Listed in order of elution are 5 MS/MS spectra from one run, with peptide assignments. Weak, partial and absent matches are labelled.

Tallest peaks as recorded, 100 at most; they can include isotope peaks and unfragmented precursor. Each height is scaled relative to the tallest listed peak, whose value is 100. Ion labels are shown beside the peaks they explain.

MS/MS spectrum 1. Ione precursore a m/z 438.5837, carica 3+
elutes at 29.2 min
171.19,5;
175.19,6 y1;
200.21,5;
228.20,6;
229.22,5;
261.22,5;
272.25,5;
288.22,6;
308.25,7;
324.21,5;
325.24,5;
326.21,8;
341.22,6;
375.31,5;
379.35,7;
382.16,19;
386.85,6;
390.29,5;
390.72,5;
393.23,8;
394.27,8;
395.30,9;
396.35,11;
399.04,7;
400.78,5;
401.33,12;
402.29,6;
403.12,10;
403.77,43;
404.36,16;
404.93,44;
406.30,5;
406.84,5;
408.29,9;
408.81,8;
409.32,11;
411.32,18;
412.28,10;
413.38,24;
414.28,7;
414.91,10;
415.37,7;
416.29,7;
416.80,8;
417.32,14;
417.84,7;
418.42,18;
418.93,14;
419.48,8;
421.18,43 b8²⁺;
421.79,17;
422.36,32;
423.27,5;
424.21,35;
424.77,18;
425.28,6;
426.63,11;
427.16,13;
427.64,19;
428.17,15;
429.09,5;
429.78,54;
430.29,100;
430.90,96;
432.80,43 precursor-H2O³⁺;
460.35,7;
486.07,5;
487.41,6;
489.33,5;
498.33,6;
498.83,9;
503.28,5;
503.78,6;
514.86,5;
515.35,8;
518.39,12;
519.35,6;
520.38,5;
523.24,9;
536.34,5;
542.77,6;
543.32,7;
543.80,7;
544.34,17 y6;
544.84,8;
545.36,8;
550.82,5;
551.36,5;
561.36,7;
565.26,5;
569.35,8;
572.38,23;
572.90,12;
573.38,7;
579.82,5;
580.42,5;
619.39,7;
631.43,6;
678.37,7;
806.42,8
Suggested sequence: GVQILMQAAGLGR
Match probability: 45%
Measured neutral mass: 1312.729 Da

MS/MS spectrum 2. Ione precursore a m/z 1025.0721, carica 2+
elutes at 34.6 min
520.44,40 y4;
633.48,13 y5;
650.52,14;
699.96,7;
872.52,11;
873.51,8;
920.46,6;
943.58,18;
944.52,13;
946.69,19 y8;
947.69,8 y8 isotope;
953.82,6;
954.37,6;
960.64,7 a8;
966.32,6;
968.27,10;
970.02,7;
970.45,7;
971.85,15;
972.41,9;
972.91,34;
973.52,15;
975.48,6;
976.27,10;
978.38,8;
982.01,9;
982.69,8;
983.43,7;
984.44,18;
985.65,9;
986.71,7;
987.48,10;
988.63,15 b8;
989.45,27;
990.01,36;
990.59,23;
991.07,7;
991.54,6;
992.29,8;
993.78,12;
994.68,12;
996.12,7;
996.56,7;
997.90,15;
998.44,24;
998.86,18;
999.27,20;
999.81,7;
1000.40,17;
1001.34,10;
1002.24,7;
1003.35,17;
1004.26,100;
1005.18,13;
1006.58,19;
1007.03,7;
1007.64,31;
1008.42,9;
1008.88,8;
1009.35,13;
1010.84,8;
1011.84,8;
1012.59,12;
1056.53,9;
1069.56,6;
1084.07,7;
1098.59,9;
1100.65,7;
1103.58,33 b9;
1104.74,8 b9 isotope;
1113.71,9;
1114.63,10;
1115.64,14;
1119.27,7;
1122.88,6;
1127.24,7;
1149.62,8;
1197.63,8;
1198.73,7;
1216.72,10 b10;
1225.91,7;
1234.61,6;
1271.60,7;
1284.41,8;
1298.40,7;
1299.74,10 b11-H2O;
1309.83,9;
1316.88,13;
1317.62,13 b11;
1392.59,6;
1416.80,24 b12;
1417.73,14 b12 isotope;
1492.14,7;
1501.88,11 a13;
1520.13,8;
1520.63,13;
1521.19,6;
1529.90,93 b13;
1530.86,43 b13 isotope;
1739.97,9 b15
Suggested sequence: RLQPQTTYDITVLPIYK
Match probability: 90%
Bond coverage: 7 of 16
Organism: Homo sapiens
Measured neutral mass: 2048.130 Da
Residues the ladder does not order: R1-Y8, P14-I15, Y16-K17

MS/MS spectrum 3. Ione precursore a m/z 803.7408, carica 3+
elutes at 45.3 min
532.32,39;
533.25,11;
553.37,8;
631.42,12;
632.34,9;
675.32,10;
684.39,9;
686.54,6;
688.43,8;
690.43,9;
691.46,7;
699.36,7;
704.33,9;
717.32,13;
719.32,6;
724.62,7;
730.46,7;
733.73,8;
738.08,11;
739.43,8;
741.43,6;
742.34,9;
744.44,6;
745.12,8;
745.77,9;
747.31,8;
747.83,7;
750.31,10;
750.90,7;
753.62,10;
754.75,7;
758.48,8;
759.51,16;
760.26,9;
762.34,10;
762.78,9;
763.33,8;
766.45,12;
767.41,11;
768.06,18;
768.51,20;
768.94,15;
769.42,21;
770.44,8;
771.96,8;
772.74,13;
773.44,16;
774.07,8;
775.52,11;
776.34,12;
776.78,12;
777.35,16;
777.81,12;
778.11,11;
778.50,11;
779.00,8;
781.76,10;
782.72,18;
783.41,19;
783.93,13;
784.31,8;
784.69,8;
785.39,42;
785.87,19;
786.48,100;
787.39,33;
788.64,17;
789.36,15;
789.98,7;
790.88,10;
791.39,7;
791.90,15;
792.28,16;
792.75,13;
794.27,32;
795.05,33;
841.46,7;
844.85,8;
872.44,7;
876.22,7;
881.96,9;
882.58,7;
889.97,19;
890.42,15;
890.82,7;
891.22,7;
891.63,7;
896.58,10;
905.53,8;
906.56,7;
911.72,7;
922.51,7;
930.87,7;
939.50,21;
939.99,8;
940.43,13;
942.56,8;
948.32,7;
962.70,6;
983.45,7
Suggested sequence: unassigned
Measured neutral mass: 2408.201 Da

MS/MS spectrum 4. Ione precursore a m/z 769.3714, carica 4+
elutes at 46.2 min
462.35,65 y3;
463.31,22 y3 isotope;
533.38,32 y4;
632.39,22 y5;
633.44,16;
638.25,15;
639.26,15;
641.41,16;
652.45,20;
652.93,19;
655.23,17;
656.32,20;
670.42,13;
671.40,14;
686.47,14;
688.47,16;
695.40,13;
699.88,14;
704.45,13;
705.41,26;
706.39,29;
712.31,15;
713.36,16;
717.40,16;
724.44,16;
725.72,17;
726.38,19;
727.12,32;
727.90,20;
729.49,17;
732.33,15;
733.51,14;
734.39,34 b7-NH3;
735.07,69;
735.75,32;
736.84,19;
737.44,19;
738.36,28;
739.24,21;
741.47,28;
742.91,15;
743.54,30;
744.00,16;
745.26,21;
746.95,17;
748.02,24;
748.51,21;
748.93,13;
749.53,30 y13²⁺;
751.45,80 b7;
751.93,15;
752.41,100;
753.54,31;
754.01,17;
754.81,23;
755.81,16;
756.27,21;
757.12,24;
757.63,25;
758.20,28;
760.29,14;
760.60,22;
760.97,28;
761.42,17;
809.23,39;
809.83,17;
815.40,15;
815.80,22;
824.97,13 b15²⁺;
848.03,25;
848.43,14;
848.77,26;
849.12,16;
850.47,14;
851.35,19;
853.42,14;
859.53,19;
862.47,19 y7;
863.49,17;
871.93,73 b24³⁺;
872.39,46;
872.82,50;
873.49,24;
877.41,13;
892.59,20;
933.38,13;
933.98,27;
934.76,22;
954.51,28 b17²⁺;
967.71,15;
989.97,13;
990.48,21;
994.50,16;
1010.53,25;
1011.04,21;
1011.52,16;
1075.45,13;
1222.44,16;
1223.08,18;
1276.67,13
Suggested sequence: SRDHAIAATFFSC(cam)IAC(cam)VAYATEVAWTR
Match probability: 99%
Bond coverage: 8 of 26
Organism: Homo sapiens
Measured neutral mass: 3073.456 Da
Residues the ladder does not order: S1-A7, A8-I14, C16-V17, A18-A20, T21-E22, W25-R27

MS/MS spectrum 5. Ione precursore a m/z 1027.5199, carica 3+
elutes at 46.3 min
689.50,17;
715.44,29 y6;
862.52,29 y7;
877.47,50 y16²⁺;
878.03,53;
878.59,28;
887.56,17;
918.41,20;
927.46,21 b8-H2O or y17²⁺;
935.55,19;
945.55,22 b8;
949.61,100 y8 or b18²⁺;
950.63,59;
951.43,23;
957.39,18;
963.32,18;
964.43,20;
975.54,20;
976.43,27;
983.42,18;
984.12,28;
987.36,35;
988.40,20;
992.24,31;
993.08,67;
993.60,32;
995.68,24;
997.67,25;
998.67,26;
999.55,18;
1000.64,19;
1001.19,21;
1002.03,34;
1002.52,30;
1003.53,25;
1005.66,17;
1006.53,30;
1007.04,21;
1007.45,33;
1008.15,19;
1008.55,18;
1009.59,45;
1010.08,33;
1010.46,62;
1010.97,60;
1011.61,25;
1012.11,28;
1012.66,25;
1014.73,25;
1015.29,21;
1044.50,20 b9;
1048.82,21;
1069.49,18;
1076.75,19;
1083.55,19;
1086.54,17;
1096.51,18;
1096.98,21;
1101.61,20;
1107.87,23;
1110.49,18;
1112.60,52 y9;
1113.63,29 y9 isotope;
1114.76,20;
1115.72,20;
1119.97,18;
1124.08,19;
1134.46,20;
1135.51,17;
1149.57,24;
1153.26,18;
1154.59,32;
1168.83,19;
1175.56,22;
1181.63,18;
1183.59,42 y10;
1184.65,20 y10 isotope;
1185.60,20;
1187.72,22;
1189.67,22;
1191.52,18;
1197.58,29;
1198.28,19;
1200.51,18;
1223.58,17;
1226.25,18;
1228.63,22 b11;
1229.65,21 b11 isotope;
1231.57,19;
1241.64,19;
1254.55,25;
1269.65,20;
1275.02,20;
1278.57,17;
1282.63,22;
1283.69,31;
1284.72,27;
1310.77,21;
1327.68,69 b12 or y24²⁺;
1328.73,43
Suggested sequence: TNDPFIQEVALVTLGNNAAYSFNQNAIR
Match probability: 90%
Bond coverage: 8 of 27
Organism: Homo sapiens
Measured neutral mass: 3079.538 Da
Residues the ladder does not order: T1-E8, A10-L11, T13-A18, Y20-S21, N23-R28

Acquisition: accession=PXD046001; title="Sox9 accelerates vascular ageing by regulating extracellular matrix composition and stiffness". The biological material was derived from Homo sapiens. The study asks how Sox9 and cellular senescence shape the composition of the extracellular matrix made by human vascular smooth muscle cells. Decellularized matrix from young primary cells (control or Sox9 overexpression) and from replicatively senescent cells was analysed by label-free proteomics, with two donor isolates per group. Digestion enzyme: trypsin. The data come from Orbitrap Fusion Lumos. Low-resolution MS/MS; allow 0.5 m/z on fragment masses.